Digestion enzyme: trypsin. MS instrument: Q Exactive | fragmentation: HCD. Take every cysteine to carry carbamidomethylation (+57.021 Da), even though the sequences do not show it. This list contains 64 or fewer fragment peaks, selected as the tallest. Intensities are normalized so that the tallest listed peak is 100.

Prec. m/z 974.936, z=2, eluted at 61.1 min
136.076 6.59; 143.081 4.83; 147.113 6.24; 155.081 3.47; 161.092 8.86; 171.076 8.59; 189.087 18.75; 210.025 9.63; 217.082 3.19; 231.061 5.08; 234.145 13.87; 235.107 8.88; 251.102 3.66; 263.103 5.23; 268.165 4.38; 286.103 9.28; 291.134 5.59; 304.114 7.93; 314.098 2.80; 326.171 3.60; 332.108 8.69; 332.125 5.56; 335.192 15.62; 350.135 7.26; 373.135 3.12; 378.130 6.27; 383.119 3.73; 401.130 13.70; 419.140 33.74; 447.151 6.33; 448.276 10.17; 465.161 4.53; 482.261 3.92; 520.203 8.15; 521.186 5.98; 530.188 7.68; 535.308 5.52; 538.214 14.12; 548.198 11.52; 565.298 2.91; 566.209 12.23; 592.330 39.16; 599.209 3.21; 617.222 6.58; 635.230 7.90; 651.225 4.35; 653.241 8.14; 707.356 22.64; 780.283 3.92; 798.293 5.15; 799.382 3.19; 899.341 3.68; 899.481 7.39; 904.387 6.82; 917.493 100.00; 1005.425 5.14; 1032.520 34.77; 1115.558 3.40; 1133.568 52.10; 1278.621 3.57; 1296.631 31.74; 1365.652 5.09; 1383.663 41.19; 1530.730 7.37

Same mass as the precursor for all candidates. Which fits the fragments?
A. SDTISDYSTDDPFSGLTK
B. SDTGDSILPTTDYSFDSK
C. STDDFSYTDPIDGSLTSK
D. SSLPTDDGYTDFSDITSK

Which one? C, STDDFSYTDPIDGSLTSK.

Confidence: secure, 99%
Peak assignments: 147.113 y1, 234.145 y2, 335.192 y3, 448.276 y4, 535.308 y5, 592.330 y6, 707.356 y7, 917.493 y9, 1032.520 y10, 1133.568 y11, 1296.631 y12, 1383.663 y13, 1530.730 y14, 189.087 b2, 304.114 b3, 419.140 b4, 566.209 b5, 653.241 b6, 899.481 y9-H2O, 1115.558 y11-H2O, 1278.621 y12-H2O, 1365.652 y13-H2O, 171.076 b2-H2O, 286.103 b3-H2O, 401.130 b4-H2O, 548.198 b5-H2O, 635.230 b6-H2O, 798.293 b7-H2O, 899.341 b8-H2O, 161.092 a2, 538.214 a5, 217.082 internal TD, 231.061 internal DD, 235.107 internal FS, 251.102 internal SY, 263.103 internal DF, 314.098 internal TDD-H2O, 326.171 internal DPI, 332.108 internal TDD, 332.125 internal DFS-H2O, 350.135 internal DFS, 378.130 internal DDF, 465.161 internal DDFS, 136.076 Imm-Y